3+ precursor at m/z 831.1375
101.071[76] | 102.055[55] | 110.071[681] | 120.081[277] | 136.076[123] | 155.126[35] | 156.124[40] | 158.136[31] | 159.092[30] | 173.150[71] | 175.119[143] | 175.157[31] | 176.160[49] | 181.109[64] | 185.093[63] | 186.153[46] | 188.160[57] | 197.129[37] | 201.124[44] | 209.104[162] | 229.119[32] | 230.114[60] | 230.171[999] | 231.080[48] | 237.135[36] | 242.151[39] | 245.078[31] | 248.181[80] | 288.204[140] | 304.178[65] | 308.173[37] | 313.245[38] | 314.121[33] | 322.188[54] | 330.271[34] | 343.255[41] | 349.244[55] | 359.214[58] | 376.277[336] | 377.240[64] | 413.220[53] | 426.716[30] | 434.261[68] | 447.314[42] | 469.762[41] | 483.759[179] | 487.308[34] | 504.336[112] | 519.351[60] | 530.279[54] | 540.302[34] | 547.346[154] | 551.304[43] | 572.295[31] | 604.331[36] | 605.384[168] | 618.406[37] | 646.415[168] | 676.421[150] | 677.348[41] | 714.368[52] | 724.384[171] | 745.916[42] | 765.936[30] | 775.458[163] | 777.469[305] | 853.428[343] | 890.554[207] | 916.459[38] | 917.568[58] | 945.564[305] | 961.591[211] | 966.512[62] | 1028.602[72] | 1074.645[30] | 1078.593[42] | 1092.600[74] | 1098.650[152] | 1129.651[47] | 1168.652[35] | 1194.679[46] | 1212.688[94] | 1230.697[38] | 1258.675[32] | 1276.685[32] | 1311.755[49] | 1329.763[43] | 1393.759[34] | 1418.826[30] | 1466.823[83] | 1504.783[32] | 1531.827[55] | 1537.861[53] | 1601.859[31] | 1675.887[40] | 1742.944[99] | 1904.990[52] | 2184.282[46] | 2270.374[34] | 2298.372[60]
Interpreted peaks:
- Imm-Q, 101.07
- Imm-E, 102.06
- Imm-H, 110.07
- Imm-F, 120.08
- HA-CO internal, 181.11
- TV internal, 201.12
- HA internal, 209.10
- VE internal, 229.12
- TQ internal, 230.11
- cleaved tag, 230.17
- VH internal, 237.14
- VHA internal, 308.17
- HAI internal, 322.19
- a1, 349.24
- y1, 376.28
- b1, 377.24
- b2, 434.26
- y2-NH3, 487.31
- y2, 504.34
- a3, 519.35
- b3, 547.35
- y3, 605.38
- b4, 646.42
- y4, 676.42
- b5, 775.46
- y5, 777.47
- y6, 890.55
- a7, 917.57
- b7, 945.56
- y7, 961.59
- b8-CH4SO, 1028.60
- b8, 1092.60
- y8, 1098.65
- b9-CH4SO, 1129.65
- b10-CH4SO, 1230.70
- b10-H2O, 1276.69
- b11-CH4SO, 1329.76
- b11, 1393.76
- b12-CH4SO, 1466.82
- b13-CH4SO, 1537.86
- b13, 1601.86
Best match: (tmt)-FGIVEGLM(ox)TTVHAITATQK(tmt)
ID confidence: 0.99
PTMs: a TMT 6/10/11-plex tag on the N-terminus, oxidation on M8 and a TMT 6/10/11-plex tag on K19
Molecular formula: C106[13C]8H189N25[15N]2O32S
Precursor mass error: -0.6 ppm
Share of listed intensity explained: 63%
Bonds covered: 15 of 18
Protein: Glyceraldehyde-3-phosphate dehydrogenase (GAPDH, P04406)
Residues: 168-186
Organism: Homo sapiens
Observed mass: 2490.391 Da

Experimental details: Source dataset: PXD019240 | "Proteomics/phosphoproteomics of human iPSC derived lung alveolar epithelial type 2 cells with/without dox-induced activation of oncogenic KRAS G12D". organism=Homo sapiens. Sample conditions: strain: iPSC line with NKX2-1 GFP and SFTPC tdTomato reporters; material: iPSC-derived alveolar epithelial type 2 cells; genotype: doxycycline-inducible KRAS G12D in AAVS1; extract: whole proteome; tmt mix: doxycycline vs vehicle. Enzyme used for proteolysis: trypsin. Analysis was carried out on Q Exactive HF-X. Note that fragments of known charge are reported as if singly charged.